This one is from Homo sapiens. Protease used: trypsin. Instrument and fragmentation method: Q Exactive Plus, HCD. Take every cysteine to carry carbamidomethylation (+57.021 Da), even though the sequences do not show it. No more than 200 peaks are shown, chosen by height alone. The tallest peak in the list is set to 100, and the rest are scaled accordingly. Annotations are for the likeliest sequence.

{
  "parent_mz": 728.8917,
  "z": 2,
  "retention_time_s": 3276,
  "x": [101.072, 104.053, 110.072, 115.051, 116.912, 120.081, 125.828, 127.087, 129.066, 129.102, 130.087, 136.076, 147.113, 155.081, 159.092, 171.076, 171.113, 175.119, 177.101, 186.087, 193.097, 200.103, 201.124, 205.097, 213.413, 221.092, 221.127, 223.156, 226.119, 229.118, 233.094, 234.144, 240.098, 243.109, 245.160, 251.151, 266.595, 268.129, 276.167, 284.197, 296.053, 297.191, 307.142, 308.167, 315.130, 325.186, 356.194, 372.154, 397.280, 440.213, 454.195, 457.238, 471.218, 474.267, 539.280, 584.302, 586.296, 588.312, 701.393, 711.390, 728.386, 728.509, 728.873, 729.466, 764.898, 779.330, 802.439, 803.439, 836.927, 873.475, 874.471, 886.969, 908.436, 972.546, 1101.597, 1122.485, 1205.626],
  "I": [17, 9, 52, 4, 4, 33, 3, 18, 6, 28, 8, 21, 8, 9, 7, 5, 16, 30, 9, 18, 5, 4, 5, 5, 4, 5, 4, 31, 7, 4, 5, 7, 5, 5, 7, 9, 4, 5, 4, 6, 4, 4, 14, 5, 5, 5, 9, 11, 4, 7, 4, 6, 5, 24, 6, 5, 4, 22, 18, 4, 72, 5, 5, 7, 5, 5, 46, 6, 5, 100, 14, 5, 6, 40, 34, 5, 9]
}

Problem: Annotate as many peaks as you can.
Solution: 101.07 (imm Q); 115.05 (GG internal); 171.11 (b2); 175.12 (y1); 186.09 (GQ internal); 201.12 (EV-CO internal); 229.12 (EV internal); 243.11 (GGQ internal); 276.17 (y2); 315.13 (GQE internal); 325.19 (LNP internal); 356.19 (b4); 372.15 (GGQE internal); 457.24 (y4-NH3); 474.27 (y4); 584.30 (b6); 588.31 (y5); 701.39 (y6); 802.44 (y7); 803.44 (y7 iso1); 873.48 (y8); 874.47 (y8 iso1); 972.55 (y9); 1101.60 (y10)

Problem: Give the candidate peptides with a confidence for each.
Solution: LGGQEVATLNPTTR
Match probability: 99%